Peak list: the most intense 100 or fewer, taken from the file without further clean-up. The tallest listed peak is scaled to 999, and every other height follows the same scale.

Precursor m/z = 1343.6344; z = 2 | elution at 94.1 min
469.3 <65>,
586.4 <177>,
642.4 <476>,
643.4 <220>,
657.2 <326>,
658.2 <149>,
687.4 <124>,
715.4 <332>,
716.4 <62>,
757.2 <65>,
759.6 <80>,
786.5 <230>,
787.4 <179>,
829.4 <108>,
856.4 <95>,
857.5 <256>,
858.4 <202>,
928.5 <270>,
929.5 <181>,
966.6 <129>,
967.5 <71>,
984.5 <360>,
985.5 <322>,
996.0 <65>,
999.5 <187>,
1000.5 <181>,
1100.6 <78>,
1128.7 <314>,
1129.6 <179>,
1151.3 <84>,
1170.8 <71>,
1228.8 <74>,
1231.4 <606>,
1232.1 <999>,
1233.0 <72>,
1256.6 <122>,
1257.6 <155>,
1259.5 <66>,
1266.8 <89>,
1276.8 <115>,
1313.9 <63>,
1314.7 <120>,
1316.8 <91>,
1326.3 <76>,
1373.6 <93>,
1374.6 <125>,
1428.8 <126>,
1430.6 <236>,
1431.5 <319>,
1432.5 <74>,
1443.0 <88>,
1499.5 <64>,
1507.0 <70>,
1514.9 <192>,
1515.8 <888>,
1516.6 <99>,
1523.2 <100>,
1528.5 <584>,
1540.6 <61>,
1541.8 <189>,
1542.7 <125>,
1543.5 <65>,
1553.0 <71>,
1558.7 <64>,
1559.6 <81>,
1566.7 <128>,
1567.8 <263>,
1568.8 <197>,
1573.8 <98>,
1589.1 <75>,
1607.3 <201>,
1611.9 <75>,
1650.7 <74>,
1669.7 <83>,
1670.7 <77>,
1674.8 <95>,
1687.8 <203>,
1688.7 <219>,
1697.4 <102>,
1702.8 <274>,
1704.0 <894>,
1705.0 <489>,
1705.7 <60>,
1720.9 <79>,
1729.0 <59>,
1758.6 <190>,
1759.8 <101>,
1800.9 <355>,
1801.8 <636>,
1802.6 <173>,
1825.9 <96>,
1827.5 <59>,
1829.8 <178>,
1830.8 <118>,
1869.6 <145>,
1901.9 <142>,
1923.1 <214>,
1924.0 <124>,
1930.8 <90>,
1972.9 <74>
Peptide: [TMT6plex]-NLEEAAAAEQGGGC[Carbamidomethyl]DQVDSSPVPR [near certain]
Modifications: a TMT 6/10/11-plex tag on the N-terminus and carbamidomethylation on C14
Formula: C106[13C]4H177N32[15N]O43S
Precursor mass error: +1.5 ppm
From protein: Inner nuclear membrane protein Man1 (LEMD3, Q9Y2U8)
Taxon: Homo sapiens
Ion assignments: b3 at 586.4; y6 at 642.4; y6 M+1 at 643.4; a4 or y13 2+ at 687.4; b4 at 715.4; b4 M+1 at 716.4; b5 at 786.5; y8 at 856.4; b6 at 857.5; b7 at 928.5; b7 M+1 at 929.5; y9-H2O at 966.6; y9 at 984.5; b8 at 999.5; a9 at 1100.6; b9 at 1128.7; b9 M+1 at 1129.6; a10 at 1228.8; b10 at 1256.6; y11 at 1259.5; y13 at 1373.6; y14 at 1430.6; y15-H2O at 1540.6; y15 at 1558.7; y16-H2O at 1669.7; a15 at 1674.8; y16 at 1687.8; y16 M+1 at 1688.7; b15 at 1702.8; y18 at 1829.8; a17 at 1901.9

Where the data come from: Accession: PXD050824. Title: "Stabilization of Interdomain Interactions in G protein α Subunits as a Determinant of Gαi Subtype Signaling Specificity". Derived from Homo sapiens. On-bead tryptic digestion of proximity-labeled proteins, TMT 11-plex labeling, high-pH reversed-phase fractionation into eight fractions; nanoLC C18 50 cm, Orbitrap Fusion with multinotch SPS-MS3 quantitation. Peptides were generated by digestion with trypsin. Fragmentation was carried out by CID, with Orbitrap Fusion as the instrument. Fragment masses are of low resolution, good to about 0.5 m/z.